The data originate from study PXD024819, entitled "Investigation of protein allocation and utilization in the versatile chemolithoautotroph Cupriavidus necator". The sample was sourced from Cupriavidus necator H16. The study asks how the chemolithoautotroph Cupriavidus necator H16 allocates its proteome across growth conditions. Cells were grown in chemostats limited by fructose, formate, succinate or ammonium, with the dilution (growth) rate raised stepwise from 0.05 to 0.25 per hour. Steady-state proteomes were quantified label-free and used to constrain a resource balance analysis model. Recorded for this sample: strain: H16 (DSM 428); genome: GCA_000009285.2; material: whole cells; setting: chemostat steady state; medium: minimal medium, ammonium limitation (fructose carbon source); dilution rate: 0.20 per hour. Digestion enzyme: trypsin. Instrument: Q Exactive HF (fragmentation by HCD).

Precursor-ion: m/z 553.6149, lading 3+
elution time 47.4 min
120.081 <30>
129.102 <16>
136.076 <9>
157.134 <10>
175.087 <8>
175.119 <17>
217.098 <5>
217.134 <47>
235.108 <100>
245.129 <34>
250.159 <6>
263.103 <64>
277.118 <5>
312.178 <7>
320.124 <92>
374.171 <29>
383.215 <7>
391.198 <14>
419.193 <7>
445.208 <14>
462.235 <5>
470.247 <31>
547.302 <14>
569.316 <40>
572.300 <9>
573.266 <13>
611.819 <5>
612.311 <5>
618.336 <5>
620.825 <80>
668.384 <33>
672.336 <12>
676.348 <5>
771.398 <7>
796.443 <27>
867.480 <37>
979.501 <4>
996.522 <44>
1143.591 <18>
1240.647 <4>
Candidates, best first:
* DFGVPFEAQVVSAHR (prob. 99%)
PTMs: none; Calculated mass: 1657.8213 Da; Precursor mass error: +1.0 ppm; Backbone bonds with an ion: 13 of 14; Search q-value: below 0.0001; Source protein: N5-carboxyaminoimidazole ribonucleotide mutase (purE, Q0KE52); Protein positions: 31-45; Organism: Cupriavidus necator; Measured neutral mass: 1657.823 Da; Order taken from the database: D1-F2
Identified fragments: imm F 120.081 | y1 175.119 | int PF-CO 217.134 | a2 235.108 | int PF 245.129 | b2 263.103 | int FE 277.118 | y2 312.178 | b3 320.124 | int PFE 374.171 | y3 383.215 | a4 391.198 | b4 419.193 | int PFEA 445.208 | y4 470.247 | y5 569.316 | y10 2+ 572.300 | int PFEAQ 573.266 | y11-H2O 2+ 611.819 | y11-NH3 2+ 612.311 | y11 2+ 620.825 | y6 668.384 | int PFEAQV 672.336 | y7 796.443 | y8 867.480 | y9-NH3 979.501 | y9 996.522 | y10 1143.591 | y11 1240.647